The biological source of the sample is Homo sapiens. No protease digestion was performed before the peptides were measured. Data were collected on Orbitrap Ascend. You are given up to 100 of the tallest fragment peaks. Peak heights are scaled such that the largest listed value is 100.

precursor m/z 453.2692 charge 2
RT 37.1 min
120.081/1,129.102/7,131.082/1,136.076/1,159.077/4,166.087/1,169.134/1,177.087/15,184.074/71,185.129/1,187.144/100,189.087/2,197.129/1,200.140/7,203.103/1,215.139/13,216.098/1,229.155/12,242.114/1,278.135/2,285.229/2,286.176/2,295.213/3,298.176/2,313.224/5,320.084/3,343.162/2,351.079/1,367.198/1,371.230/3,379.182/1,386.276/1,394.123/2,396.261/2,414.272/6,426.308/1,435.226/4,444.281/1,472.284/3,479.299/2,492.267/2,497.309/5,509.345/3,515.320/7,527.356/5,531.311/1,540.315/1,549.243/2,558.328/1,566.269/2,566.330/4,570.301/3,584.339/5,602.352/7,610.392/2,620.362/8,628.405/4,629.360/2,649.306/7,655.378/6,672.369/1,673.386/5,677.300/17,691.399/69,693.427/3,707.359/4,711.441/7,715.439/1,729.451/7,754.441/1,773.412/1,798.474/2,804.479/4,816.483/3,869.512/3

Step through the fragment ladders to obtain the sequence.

The precursor's neutral mass is 904.524 Da, given m/z 453.2692 and charge 2+.

y series, read from the C-terminus, starting from water plus a proton (19.018):
y2 177.087: +158.069 = a gap, perhaps A + S, or G + T
y3 278.135: +101.048 = T
y4 379.182: +101.047 = T
y5 492.267: +113.085 = L/I
y6 620.362: +128.095 = K
y7 691.399: +71.037 = A
y8 804.479: +113.080 = L/I
Going from the last y ion to the whole peptide (MH+): 101.05 = T

b ladder as read from the N-terminus, with a proton (1.007) as the base:
b2 215.139: +214.132 = a gap, perhaps L/I + T
b3 286.176: +71.037 = A
b4 414.272: +128.096 = K
b5 527.356: +113.084 = L/I
b6 628.405: +101.049 = T
b7 729.451: +101.046 = T
b8 816.483: +87.032 = S
Taking water and the last b ion from MH+ leaves 71.04 = A

The matching sequence is TLAKITTSA, which has a calculated mass of 904.523 Da. The steps do not tell L from I, so the letters chosen there are not shown by the ladders.

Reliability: confident
Identified fragments: 187.144: a2; 691.399: y7; 177.087: y2; 215.139: b2; 620.362: y6; 200.140: int(AK); 602.352: y6-18; 711.441: b7-18; 729.451: b7; 414.272: b4; 527.356: b5; 673.386: y7-18; 313.224: int(LAK); 804.479: y8; 628.405: b6; 159.077: y2-18; 816.483: b8; 509.345: b5-18; 189.087: int(TS); 278.135: y3; 492.267: y5; 610.392: b6-18; 286.176: b3; 798.474: b8-18; 396.261: b4-18; 379.182: y4; 185.129: int(LA); 426.308: int(LAKI); 197.129: b2-18; 444.281: int(KITT); 203.103: int(TT); 386.276: a4